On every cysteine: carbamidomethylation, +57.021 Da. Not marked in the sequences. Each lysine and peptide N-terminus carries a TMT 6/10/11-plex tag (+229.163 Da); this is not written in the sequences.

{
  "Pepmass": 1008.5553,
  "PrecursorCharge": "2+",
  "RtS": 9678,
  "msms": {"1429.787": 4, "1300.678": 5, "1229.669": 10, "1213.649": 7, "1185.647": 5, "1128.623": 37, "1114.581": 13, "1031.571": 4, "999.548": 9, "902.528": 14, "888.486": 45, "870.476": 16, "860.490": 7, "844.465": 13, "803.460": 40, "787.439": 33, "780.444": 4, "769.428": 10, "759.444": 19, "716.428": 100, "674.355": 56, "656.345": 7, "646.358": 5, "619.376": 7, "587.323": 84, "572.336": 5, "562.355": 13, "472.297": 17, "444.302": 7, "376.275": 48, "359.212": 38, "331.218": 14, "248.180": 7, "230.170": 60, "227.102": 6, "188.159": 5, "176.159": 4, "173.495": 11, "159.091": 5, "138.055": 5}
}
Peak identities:
- imm W, 159.091
- PE internal, 227.102
- whole tag, 230.170
- a1+, 331.218
- b1+, 359.212
- y1+, 376.275
- a2+, 444.302
- b2+, 472.297
- y2+, 562.355
- b3+, 587.323
- y3+, 619.376
- a4+, 646.358
- b4-H2O+, 656.345
- b4+, 674.355
- y4+, 716.428
- a5+, 759.444
- b5-H2O+, 769.428
- b5+, 787.439
- y5+, 803.460
- a6+, 860.490
- b6-H2O+, 870.476
- b6+, 888.486
- y6+, 902.528
- p-H2O++, 999.548
- y7+, 1031.571
- b8+, 1114.581
- y8+, 1128.623
- a9+, 1185.647
- b9+, 1213.649
- y9+, 1229.669
- b10+, 1300.678
- y11+, 1429.787
What it could be:
- ELDSITPEVSPGWK - very strong
Modified residues: only the fixed ones; Calculated monoisotopic mass: 2015.0981 Da; Intensity explained: 93%; Bonds covered: 13 of 13; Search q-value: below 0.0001; Neutral mass: 2015.096 Da; Order taken from the database: none

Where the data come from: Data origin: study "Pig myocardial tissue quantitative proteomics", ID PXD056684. The sample material stems from Sus scrofa domesticus. The digest was prepared with trypsin. Acquisition details: instrument Orbitrap Fusion, fragmentation HCD.